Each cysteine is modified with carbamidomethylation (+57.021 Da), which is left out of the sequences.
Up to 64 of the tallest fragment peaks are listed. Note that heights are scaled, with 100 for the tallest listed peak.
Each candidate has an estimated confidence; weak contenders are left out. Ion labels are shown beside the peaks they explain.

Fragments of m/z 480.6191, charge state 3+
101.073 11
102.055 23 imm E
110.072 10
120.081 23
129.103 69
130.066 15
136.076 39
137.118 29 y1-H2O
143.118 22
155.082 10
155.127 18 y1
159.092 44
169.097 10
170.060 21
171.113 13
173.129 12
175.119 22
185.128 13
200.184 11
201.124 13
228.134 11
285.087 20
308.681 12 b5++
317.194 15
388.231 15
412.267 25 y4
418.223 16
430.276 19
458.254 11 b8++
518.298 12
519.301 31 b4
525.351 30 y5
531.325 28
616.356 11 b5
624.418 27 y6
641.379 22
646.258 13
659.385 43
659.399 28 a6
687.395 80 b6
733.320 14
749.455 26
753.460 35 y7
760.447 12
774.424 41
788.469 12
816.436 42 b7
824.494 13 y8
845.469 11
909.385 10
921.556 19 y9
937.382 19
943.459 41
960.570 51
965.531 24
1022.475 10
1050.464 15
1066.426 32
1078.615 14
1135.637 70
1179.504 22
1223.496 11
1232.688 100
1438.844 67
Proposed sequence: R(+10)K(+8)SEPAEVLSGIK(+8) [confident]
Molecular formula: C43[13C]18H108N10[15N]8O20
Calculated monoisotopic mass: 1438.8354 Da
Explained intensity: 27%
From protein: Marker of proliferation Ki-67 (MKI67, A0A8V0XI12)
Protein positions: 1230-1242
Measured neutral mass: 1438.835 Da

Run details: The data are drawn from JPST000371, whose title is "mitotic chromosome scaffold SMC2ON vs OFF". This one is from Gallus gallus. Digestion was done with trypsin. Note that the instrument was LTQ Orbitrap Velos.